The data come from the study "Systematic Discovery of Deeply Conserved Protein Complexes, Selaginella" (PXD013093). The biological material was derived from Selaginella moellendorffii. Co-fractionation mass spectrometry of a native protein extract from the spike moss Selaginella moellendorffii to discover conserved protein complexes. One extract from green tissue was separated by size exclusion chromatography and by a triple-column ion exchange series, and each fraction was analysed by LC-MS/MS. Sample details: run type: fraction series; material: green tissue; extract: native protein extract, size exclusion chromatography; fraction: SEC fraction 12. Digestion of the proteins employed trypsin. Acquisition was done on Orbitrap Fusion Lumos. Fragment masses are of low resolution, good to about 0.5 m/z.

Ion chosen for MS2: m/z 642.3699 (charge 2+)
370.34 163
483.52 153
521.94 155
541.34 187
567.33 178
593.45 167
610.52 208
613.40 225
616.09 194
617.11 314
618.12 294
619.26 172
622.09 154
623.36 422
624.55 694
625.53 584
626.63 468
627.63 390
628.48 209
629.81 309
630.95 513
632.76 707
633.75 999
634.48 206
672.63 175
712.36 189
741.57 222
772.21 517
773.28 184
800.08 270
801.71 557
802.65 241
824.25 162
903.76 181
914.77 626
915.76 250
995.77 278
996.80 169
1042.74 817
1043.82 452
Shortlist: {"IQQLEAQLAAAK": "90%"}
PTMs: none; Elemental formula: C56H98N16O18; Calculated mass: 1282.7245 Da; Intensity explained: 38%; Protein: Voltage-gated hydrogen channel 1 (SELMODRAFT_128853, D8SZW5); Taxon: Selaginella moellendorffii; Order not shown by the fragments: I1-Q2, A6-A9, A10-K12
Fragment matches: 633.75 p-H2O²⁺; 1042.74 y10; 914.77 y9; 801.71 y8; 1043.82 y10 13C; 995.77 b9; 915.76 y9 13C; 802.65 y8 13C; 672.63 y7; 996.80 b9 13C; 370.34 b3; 521.94 y10²⁺; 483.52 b4